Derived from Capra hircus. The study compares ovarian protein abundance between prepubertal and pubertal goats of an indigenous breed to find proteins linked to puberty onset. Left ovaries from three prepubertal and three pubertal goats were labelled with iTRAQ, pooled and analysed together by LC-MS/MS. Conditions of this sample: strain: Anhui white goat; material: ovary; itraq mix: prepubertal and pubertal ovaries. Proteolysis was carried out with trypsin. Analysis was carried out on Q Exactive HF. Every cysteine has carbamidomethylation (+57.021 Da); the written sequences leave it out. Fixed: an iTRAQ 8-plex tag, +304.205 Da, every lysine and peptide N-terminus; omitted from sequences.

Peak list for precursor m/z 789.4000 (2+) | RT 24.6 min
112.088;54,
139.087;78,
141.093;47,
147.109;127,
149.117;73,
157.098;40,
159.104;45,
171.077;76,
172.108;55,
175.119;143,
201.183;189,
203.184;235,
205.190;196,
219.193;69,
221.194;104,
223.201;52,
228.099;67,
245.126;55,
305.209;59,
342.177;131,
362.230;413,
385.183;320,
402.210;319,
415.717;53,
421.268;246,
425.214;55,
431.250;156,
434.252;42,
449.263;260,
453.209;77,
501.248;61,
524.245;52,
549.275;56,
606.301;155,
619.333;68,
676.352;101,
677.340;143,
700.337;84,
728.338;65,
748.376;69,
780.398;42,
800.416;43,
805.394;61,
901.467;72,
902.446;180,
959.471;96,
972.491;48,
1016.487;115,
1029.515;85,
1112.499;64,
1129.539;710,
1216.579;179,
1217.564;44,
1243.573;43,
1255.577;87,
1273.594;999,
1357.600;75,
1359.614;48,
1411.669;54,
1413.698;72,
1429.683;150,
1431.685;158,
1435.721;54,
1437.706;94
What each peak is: 1129.54 [y13], 362.23 [b1], 385.18 [y4-NH3], 402.21 [y4], 449.26 [b2], 421.27 [a2], 902.45 [y10], 1216.58 [y14], 431.25 [b2-H2O], 606.30 [y6], 175.12 [y1], 677.34 [y7], 1016.49 [y12], 676.35 [b5], 959.47 [y11], 1029.52 [b10], 453.21 [P(ox)GGPGA internal], 171.08 [P(ox)G internal], 901.47 [b8], 748.38 [y8], 619.33 [b4], 228.10 [P(ox)GG internal], 1112.50 [y13-NH3], 501.25 [PGAAGF internal], 805.39 [y9], 549.28 [y5], 112.09 [immonium R-NH3], 972.49 [b9], 780.40 [parent-H2O^2+]
Best match: GSP(ox)GGPGAAGFP(ox)GGR
Confidence in the match: 75%
Lower-ranked matches: -